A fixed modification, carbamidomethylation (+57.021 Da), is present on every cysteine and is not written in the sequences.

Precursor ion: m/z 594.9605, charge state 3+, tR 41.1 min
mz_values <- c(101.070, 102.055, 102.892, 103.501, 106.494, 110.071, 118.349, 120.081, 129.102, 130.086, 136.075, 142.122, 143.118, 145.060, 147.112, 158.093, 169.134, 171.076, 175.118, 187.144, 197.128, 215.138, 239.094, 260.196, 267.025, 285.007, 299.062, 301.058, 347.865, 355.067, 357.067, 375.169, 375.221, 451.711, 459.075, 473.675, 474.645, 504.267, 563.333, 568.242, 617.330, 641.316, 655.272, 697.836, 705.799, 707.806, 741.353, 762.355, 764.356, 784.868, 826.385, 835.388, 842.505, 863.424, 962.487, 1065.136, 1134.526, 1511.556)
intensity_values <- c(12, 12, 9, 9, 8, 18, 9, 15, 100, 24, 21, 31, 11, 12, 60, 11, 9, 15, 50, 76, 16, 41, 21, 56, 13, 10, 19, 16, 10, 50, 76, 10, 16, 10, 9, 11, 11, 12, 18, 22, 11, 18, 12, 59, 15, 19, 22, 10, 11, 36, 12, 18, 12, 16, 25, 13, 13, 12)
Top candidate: ITSSPYNHEIHEDIK - 0.99
PTMs: none | Molecular formula: C78H119N21O27 | Calculated monoisotopic mass: 1781.8584 Da | Intensity explained: 46% | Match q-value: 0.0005 | Species: Marchantia polymorpha
Peak annotations:
102.055: Imm-E
110.071: Imm-H
129.102: y1-H2O
130.086: y1-NH3
136.075: Imm-Y
147.112: y1
187.144: a2
197.128: b2-H2O
215.138: b2
260.196: y2
375.221: y3
504.267: y4
697.836: y11^2
741.353: y12^2
784.868: y13^2
826.385: y14-H2O^2
835.388: y14^2

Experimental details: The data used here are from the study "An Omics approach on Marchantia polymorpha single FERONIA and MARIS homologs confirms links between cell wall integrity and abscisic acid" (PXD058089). Biological source: Marchantia polymorpha. Sample details: run type: fraction series; material: thallus with rhizoids; pooled conditions: Tak-1, Tak-2, Mpfer-1, Mpmri-1; extract: strong cation exchange fractionation; fraction: SCX fraction 8. Protein cleavage by trypsin. The spectra come from Q Exactive Plus, and fragmentation was by HCD.